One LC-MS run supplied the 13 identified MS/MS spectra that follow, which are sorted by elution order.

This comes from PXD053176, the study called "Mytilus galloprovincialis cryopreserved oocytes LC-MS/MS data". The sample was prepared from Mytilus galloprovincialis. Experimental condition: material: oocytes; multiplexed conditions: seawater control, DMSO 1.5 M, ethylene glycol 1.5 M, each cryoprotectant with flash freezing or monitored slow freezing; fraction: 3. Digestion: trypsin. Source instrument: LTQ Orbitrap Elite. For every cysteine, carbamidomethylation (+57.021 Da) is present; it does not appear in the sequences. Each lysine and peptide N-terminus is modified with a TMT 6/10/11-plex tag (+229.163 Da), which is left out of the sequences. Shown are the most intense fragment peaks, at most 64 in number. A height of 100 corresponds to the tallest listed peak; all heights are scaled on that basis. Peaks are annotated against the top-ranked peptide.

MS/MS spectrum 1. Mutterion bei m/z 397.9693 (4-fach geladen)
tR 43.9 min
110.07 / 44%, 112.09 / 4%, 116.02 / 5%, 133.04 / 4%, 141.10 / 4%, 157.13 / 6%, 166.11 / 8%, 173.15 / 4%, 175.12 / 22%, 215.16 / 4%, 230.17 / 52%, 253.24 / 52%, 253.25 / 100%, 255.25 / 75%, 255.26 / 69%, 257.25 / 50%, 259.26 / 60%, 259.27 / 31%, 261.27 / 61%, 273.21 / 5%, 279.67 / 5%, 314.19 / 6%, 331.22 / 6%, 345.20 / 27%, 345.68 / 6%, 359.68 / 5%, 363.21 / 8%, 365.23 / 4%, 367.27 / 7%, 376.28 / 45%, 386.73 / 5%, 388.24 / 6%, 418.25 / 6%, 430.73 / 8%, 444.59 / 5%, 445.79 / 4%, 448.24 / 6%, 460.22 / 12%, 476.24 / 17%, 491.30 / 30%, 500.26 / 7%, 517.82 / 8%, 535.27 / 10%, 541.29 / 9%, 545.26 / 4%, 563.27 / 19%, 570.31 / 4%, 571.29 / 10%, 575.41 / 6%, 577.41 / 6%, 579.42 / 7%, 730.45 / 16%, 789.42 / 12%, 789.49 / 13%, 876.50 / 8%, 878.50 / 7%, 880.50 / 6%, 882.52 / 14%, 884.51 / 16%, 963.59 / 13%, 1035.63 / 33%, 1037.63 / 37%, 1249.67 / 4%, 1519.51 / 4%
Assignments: 230.17 tag ion, 175.12 y(1), 571.29 y(5)-NH3, 541.29 b(3)-NH3, 166.11 y(2)++, 500.26 y(4)-NH3, 331.22 y(2), 314.19 y(2)-NH3, 359.68 b(4)++, 279.67 b(3)++, 386.73 y(7)++, 133.04 imm. C(cam), 112.09 imm. R-NH3, 570.31 y(5)-H2O
Candidate peptides:
#1 GRDCVAIAADRR (0.90)
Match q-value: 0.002
Protein match: Proteasome subunit beta (MGAL_10B071160, A0A8B6BEW3)
Location: 16-27
Neutral mass: 1587.848 Da

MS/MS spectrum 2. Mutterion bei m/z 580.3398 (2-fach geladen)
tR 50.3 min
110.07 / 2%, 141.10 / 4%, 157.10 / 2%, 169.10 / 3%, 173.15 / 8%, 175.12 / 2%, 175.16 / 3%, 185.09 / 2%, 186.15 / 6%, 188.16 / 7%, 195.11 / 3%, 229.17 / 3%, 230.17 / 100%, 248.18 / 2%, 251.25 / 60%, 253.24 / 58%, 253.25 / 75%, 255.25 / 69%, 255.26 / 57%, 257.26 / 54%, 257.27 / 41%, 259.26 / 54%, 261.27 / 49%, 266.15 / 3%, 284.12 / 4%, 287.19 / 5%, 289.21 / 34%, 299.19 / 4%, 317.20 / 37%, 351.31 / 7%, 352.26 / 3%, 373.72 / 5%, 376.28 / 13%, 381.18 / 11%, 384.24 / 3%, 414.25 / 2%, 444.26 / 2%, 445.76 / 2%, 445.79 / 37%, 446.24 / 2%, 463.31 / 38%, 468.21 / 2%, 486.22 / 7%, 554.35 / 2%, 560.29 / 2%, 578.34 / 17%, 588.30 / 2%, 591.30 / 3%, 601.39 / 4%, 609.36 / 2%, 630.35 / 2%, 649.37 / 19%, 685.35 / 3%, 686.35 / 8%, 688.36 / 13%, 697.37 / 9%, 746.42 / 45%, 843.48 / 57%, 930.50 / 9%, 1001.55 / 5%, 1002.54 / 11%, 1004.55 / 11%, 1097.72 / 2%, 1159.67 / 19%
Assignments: 230.17 tag ion, 843.48 y(6), 746.42 y(5), 463.31 y(2), 317.20 b(1), 289.21 a(1), 1159.67 precursor, 649.37 y(4), 578.34 y(3), 376.28 y(1), 381.18 internal-PPAD, 697.37 b(5), 373.72 y(5)++, 284.12 internal-PAD, 266.15 internal-PPA, 414.25 b(2), 468.21 internal-PPADS
Candidate peptides:
#1 SPPADSK (0.99)
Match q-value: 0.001
Neutral mass: 1158.665 Da

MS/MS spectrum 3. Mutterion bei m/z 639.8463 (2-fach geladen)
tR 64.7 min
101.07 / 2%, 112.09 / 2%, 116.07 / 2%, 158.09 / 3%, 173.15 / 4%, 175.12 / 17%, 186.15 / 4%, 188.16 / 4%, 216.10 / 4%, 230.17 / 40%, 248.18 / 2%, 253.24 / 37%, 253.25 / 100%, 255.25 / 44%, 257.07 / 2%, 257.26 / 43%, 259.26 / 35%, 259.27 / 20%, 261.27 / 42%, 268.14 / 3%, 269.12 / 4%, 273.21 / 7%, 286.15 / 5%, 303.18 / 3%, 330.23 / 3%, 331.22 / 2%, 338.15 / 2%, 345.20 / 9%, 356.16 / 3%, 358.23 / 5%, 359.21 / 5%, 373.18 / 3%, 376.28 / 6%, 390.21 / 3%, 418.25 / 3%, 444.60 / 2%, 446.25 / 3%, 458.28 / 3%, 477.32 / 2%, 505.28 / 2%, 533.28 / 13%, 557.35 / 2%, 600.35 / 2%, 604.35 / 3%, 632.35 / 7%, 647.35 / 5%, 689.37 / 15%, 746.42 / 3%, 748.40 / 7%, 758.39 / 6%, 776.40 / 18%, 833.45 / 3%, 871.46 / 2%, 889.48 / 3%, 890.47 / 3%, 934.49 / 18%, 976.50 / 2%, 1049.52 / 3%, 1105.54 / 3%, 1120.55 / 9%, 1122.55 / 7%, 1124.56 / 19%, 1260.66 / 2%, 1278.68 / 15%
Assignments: 230.17 tag ion, 776.40 b(6), 934.49 y(9), 175.12 y(1), 689.37 b(5), 1278.68 precursor, 533.28 b(3), 345.20 b(1), 632.35 b(4), 748.40 a(6), 758.39 b(6)-H2O, 647.35 y(6), 286.15 y(2)-NH3, 604.35 a(4), 446.25 b(2), 158.09 y(1)-NH3, 889.48 b(7), 418.25 a(2), 746.42 y(7), 373.18 y(3)-NH3, 833.45 y(8), 390.21 y(3), 303.18 y(2), 505.28 a(3), 112.09 imm. R-NH3, 101.07 imm. Q
Candidate peptides:
#1 DTSVGSLSQR (0.99)
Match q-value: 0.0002
Protein match: 26S proteasome regulatory subunit N8 (MGAL_10B046424, A0A8B6GN58)
Location: 70-79
Neutral mass: 1277.678 Da

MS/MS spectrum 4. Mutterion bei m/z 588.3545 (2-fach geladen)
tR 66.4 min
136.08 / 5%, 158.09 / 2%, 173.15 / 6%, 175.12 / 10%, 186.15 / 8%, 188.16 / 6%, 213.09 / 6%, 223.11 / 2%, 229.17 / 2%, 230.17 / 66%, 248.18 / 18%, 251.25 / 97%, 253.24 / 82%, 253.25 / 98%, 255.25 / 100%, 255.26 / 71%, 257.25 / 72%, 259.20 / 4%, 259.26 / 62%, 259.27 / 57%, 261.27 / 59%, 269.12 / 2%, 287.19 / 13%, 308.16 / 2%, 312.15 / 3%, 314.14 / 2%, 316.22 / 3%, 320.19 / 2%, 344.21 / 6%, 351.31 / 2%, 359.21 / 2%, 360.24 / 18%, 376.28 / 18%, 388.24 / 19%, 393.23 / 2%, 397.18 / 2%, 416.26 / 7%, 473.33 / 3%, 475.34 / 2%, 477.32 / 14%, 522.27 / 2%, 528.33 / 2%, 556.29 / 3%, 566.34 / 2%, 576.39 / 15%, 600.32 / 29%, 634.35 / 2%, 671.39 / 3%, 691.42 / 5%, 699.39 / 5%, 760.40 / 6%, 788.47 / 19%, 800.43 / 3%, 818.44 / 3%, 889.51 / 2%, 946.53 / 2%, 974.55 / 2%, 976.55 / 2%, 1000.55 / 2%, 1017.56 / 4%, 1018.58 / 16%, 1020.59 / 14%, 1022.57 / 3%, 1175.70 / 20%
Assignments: 230.17 tag ion, 600.32 b(4), 1175.70 precursor, 388.24 b(2), 788.47 y(5), 360.24 a(2), 376.28 y(1), 576.39 y(3), 477.32 y(2), 287.19 b(1), 699.39 b(5), 691.42 y(4), 259.20 a(1), 800.43 b(6), 889.51 y(6)
Candidate peptides:
#1 GTPDVTK (0.90)
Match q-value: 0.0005
Protein match: RING-type E3 ubiquitin transferase (MGAL_10B059328, A0A8B6DZG3)
Location: 478-484
Neutral mass: 1174.694 Da

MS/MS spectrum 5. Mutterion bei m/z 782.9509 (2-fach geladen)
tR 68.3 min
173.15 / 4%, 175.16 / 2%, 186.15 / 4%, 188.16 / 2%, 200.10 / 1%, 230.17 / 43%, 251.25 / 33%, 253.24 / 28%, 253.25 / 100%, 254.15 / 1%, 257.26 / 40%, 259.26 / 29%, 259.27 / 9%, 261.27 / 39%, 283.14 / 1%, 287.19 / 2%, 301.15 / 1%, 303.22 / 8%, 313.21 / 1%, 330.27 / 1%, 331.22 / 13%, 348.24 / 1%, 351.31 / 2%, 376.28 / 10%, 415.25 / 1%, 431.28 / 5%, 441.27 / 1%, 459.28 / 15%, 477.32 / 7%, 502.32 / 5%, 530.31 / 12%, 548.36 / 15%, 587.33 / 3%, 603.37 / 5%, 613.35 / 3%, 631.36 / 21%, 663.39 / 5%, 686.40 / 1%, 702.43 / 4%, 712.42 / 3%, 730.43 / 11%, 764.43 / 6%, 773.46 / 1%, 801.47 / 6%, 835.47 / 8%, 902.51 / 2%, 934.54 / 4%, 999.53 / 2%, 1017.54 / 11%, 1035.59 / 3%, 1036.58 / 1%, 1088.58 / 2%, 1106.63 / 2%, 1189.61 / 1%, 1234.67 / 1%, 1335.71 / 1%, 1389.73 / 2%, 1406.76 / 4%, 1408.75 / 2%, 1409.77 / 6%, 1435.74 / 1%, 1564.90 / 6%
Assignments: 230.17 tag ion, 631.36 b(4), 459.28 b(2), 548.36 y(3), 331.22 b(1), 530.31 b(3), 1017.54 b(8), 730.43 b(5), 376.28 y(1), 303.22 a(1), 835.47 y(6), 477.32 y(2), 801.47 b(6), 1564.90 precursor, 764.43 y(5), 603.37 a(4), 502.32 a(3), 663.39 y(4), 431.28 a(2), 702.43 a(5), 934.54 y(7), 712.42 b(5)-H2O, 1035.59 y(8), 613.35 b(4)-H2O, 902.51 b(7), 999.53 b(8)-H2O, 1088.58 b(9), 1106.63 y(9), 441.27 b(2)-H2O, 301.15 internal-QAT, 283.14 internal-QAT-H2O
Candidate peptides:
#1 TQATVATDATK (0.99)
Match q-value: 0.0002
Protein match: 26S proteasome regulatory subunit N2 (MGAL_10B036886, A0A8B6FQD5)
Location: 295-305
Neutral mass: 1563.887 Da

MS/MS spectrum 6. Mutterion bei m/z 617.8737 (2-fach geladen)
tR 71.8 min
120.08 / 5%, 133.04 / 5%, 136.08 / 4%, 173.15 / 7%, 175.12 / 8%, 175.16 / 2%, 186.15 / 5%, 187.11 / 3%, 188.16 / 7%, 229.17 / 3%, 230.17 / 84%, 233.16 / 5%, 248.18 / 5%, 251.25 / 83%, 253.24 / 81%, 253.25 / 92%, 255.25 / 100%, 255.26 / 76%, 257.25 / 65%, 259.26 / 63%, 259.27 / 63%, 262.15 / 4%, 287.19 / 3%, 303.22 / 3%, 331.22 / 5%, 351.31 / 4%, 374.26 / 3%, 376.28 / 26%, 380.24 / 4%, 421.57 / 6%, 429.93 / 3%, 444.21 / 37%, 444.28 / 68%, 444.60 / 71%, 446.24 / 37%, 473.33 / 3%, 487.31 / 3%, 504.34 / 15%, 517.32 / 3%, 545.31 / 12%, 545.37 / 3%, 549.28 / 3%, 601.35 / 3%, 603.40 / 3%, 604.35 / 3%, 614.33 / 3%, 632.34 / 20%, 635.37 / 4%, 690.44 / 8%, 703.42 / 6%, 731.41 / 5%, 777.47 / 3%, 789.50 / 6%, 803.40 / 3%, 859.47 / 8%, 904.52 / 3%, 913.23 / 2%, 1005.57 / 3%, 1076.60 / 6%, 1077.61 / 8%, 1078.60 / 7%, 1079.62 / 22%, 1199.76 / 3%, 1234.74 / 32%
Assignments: 230.17 tag ion, 446.24 b(2), 1234.74 precursor, 376.28 y(1), 632.34 b(4), 504.34 y(2), 545.31 b(3), 690.44 y(4), 859.47 b(6), 789.50 y(5), 703.42 a(5), 731.41 b(5), 331.22 b(1), 604.35 a(4), 517.32 a(3), 487.31 y(2)-NH3, 603.40 y(3), 303.22 a(1), 614.33 b(4)-H2O, 904.52 y(6)
Candidate peptides:
#1 TDVSVQK (0.90)
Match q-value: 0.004
Protein match: Protocadherin Fat 4 (MGAL_10B050667, A0A8B6C553)
Location: 655-661
Neutral mass: 1233.733 Da

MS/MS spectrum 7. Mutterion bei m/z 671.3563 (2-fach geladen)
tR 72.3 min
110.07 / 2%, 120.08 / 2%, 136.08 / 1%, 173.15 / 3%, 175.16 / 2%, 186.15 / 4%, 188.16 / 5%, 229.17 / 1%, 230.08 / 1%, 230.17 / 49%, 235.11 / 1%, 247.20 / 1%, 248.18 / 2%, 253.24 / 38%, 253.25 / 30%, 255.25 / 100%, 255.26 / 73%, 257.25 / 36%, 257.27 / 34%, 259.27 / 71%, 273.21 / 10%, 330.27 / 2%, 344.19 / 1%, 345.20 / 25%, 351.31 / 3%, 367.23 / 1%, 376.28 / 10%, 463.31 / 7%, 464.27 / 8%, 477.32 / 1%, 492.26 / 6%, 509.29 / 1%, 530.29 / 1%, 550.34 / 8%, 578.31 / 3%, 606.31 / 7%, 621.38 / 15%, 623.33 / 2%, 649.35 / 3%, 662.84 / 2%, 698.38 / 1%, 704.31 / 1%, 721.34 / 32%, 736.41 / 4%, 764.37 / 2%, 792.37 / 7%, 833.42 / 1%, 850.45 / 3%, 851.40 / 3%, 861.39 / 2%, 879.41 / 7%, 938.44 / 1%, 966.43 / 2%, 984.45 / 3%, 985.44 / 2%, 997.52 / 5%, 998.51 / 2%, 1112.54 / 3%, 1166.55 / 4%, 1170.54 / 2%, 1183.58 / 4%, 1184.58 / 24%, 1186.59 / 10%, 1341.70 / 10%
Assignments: 230.17 tag ion, 721.34 b(4), 345.20 b(1), 621.38 y(4), 1341.70 precursor, 376.28 y(1), 550.34 y(3), 464.27 a(2), 606.31 b(3), 792.37 b(5), 879.41 b(6), 463.31 y(2), 492.26 b(2), 997.52 y(7), 736.41 y(5), 850.45 y(6), 578.31 a(3), 120.08 imm. F, 861.39 b(6)-H2O, 662.84 precursor-NH3++, 704.31 b(4)-NH3, 833.42 y(6)-NH3
Candidate peptides:
#1 DFNDASSK (0.99)
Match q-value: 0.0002
Neutral mass: 1340.698 Da

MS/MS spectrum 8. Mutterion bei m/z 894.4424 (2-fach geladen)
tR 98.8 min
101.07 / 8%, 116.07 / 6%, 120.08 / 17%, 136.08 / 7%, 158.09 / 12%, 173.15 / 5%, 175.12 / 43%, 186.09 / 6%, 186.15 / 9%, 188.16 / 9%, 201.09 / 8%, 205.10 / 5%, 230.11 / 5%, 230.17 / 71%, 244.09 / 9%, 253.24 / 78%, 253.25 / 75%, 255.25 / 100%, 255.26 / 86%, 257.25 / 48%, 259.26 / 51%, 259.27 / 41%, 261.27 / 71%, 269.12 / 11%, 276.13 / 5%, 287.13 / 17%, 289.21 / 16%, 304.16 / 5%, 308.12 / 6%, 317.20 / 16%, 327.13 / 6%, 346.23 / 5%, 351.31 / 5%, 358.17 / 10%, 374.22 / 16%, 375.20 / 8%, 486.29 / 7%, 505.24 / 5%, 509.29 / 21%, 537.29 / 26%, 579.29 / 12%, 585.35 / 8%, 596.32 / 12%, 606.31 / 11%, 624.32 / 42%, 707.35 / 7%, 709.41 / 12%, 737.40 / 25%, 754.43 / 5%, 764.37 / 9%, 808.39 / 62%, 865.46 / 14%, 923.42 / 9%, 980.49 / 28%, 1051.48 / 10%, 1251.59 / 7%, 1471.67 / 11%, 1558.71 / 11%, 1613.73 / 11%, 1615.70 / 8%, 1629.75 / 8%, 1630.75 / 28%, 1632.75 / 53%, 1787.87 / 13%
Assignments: 230.17 tag ion, 808.39 y(7), 175.12 y(1), 624.32 b(4), 980.49 b(7), 537.29 b(3), 737.40 b(5), 509.29 a(3), 287.13 y(2)-NH3, 120.08 imm. F, 374.22 b(2), 289.21 a(1), 317.20 b(1), 865.46 b(6), 1787.87 precursor, 158.09 y(1)-NH3, 596.32 a(4), 709.41 a(5), 579.29 y(5), 1471.67 y(13), 606.31 b(4)-H2O, 358.17 y(3)-NH3, 1051.48 y(9), 923.42 y(8), 375.20 y(3), 101.07 imm. Q, 136.08 imm. Y, 707.35 y(6), 1251.59 y(11), 308.12 internal-GYS, 304.16 y(2), 505.24 y(4)-NH3, 346.23 a(2), 276.13 internal-GFA
Candidate peptides:
#1 SGYSLQDTQGFAER (0.99)
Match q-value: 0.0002
Neutral mass: 1786.870 Da

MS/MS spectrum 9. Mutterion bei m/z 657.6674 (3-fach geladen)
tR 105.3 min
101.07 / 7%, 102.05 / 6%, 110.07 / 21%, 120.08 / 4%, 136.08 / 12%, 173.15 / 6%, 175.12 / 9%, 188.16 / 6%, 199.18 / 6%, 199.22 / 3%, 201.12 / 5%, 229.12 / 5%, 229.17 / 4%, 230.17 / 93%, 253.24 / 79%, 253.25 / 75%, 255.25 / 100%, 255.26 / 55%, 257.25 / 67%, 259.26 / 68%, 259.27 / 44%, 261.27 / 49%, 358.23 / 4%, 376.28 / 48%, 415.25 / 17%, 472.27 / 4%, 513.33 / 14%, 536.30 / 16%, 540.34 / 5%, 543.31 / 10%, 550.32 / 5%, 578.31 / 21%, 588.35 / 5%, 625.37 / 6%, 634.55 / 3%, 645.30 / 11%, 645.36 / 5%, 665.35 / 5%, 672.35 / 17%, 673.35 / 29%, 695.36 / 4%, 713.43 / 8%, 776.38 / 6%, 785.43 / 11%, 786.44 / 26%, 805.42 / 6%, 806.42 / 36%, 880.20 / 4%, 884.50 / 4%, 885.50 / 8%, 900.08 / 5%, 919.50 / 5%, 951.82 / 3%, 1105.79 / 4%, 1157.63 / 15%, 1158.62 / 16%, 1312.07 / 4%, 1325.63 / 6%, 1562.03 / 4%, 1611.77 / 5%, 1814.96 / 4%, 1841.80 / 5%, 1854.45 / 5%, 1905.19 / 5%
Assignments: 230.17 tag ion, 376.28 y(1), 806.42 b(5), 578.31 b(3), 415.25 b(2), 536.30 y(2), 136.08 imm. Y, 101.07 imm. Q, 102.05 imm. E, 776.38 y(4)-NH3, 550.32 a(3), 665.35 y(3), 919.50 b(6)
Candidate peptides:
#1 GQYLDISGDQECK (0.90)
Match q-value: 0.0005
Protein match: Elapor1-like galactose binding domain-containing protein (MGAL_10B009604, A0A8B6GW34)
Location: 73-85
Neutral mass: 1969.980 Da

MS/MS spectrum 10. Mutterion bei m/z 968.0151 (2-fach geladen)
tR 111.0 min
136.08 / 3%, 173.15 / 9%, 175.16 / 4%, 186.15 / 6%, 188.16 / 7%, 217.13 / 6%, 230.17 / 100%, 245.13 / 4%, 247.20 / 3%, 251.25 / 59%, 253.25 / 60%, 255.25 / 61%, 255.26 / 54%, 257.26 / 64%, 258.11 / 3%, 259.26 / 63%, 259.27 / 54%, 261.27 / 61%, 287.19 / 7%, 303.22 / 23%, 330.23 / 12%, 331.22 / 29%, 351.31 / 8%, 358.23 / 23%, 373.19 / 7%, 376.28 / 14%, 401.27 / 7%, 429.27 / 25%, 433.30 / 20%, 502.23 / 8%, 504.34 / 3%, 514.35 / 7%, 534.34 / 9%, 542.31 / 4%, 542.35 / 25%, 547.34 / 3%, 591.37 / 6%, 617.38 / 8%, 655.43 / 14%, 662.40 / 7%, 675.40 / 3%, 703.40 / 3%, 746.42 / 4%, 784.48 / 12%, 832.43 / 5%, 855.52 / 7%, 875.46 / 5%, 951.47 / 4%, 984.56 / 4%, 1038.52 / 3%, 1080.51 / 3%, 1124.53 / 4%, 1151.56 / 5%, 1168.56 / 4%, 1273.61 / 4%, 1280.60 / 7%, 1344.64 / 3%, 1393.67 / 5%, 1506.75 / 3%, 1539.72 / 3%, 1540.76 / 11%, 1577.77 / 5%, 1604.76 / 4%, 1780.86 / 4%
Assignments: 230.17 tag ion, 542.35 b(3), 429.27 b(2), 358.23 b(1), 376.28 y(1), 655.43 b(4), 784.48 b(5), 330.23 a(1), 1280.60 y(9), 855.52 b(6), 401.27 a(2), 662.40 y(4), 514.35 a(3), 591.37 y(3), 1151.56 y(8), 1393.67 y(10), 951.47 y(6), 984.56 b(7), 504.34 y(2)
Candidate peptides:
#1 QALLEAECEASQK (0.99)
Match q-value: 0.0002
Protein match: Endoplasmic reticulum transmembrane protein (MGAL_10B048611, A0A8B6F1A7)
Location: 127-139
Neutral mass: 1934.016 Da

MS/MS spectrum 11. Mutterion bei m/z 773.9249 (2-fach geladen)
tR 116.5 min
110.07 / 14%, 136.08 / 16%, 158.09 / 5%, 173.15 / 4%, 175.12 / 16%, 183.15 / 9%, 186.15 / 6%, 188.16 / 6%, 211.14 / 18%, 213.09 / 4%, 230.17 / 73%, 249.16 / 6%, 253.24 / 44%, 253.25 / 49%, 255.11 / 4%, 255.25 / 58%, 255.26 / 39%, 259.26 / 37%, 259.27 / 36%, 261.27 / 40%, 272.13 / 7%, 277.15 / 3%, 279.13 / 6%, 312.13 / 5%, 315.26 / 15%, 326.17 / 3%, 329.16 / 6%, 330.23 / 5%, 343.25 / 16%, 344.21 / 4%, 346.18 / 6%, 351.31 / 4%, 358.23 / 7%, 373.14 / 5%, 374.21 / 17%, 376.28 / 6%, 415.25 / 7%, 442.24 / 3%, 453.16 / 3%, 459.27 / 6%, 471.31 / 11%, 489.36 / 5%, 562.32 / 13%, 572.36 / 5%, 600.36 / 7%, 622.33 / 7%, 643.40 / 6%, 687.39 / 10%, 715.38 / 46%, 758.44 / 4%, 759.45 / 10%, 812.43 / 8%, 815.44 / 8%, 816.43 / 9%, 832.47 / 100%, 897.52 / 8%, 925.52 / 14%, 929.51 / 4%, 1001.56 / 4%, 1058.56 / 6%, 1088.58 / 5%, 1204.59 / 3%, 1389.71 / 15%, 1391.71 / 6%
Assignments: 832.47 y(7), 230.17 tag ion, 715.38 b(4), 374.21 internal-PLY, 175.12 y(1), 343.25 b(1), 136.08 imm. Y, 315.26 a(1), 925.52 b(6), 471.31 b(2), 687.39 a(4), 815.44 y(7)-NH3, 812.43 b(5), 897.52 a(6), 600.36 b(3), 622.33 y(5), 272.13 y(2)-NH3, 329.16 y(3)-NH3, 346.18 y(3), 459.27 y(4), 158.09 y(1)-NH3, 572.36 a(3), 373.14 internal-QED, 1088.58 b(7), 442.24 y(4)-NH3, 1204.59 y(10), 326.17 internal-DPL
Candidate peptides:
#1 LQEDPLYIGNR (0.99)
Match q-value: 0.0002
Protein match: Malic enzyme (MGAL_10B040490, A0A8B6DP52)
Location: 242-252
Neutral mass: 1545.835 Da

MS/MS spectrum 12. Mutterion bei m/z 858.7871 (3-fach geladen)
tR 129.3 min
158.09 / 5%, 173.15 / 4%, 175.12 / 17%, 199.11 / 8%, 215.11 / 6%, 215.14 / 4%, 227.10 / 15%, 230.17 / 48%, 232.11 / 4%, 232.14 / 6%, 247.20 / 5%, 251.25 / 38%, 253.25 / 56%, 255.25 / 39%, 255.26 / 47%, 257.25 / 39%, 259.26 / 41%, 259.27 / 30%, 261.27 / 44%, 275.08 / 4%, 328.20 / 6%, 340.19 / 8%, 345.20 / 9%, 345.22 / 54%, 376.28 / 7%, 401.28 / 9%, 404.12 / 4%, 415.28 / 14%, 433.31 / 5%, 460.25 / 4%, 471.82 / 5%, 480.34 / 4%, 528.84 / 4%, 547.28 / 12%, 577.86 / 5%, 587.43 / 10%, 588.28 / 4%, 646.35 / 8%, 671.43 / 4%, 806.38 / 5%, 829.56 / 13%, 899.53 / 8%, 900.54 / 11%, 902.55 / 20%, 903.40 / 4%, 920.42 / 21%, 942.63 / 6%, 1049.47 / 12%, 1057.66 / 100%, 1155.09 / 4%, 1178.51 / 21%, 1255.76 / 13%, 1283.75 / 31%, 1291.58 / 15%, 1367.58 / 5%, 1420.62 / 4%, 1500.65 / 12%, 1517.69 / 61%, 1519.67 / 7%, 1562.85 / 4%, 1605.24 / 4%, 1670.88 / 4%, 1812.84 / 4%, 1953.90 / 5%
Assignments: 1057.66 b(5), 1517.69 y(13), 345.22 y(3), 230.17 tag ion, 1283.75 b(7), 1178.51 y(10), 920.42 y(8), 175.12 y(1), 227.10 internal-PE, 415.28 b(3)++, 1255.76 a(7), 829.56 b(3), 1049.47 y(9), 547.28 y(5), 1500.65 y(13)-NH3, 587.43 b(1), 646.35 y(6), 199.11 internal-PE-CO, 340.19 internal-PEI, 215.11 y(2)-NH3, 232.14 y(2), 328.20 y(3)-NH3, 942.63 b(4), 471.82 b(4)++, 806.38 y(7), 577.86 b(6)++, 158.09 y(1)-NH3, 404.12 internal-ENC, 903.40 y(8)-NH3, 460.25 y(4), 275.08 internal-NC
Candidate peptides:
#1 KIELDPEIEENCVSDLGR (0.99)
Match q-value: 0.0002
Protein match: Golgi apparatus protein 1 (MGAL_10B091160, A0A8B6HJY5)
Location: 632-649
Neutral mass: 2573.339 Da

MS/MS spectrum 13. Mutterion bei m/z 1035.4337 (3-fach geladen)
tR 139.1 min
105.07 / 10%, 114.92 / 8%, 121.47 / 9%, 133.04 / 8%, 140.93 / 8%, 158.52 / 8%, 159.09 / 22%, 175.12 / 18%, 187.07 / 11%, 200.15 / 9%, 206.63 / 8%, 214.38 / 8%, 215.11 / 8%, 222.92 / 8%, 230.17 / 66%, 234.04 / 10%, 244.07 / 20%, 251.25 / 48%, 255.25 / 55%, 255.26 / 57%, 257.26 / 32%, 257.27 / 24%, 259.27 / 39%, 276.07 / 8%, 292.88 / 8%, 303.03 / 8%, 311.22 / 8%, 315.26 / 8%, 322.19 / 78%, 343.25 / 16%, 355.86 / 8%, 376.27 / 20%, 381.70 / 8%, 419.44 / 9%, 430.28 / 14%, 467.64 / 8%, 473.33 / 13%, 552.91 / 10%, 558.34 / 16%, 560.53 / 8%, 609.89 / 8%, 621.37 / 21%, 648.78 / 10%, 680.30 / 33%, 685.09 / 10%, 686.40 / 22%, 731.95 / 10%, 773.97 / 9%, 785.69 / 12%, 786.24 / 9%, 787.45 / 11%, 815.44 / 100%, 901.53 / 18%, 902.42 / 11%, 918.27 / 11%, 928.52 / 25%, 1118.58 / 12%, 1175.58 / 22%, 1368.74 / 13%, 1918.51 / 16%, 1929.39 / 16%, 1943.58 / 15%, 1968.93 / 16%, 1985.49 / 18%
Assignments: 815.44 b(5), 322.19 y(2), 230.17 tag ion, 680.30 y(6), 928.52 b(6), 686.40 b(4), 159.09 imm. W, 175.12 y(1), 558.34 b(3), 343.25 b(1), 430.28 b(2), 787.45 a(5), 133.04 imm. C(cam), 315.26 a(1)
Candidate peptides:
#1 LSQQELMDCSWGEGNNACDGGEDFR (0.90)
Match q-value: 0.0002
Neutral mass: 3103.279 Da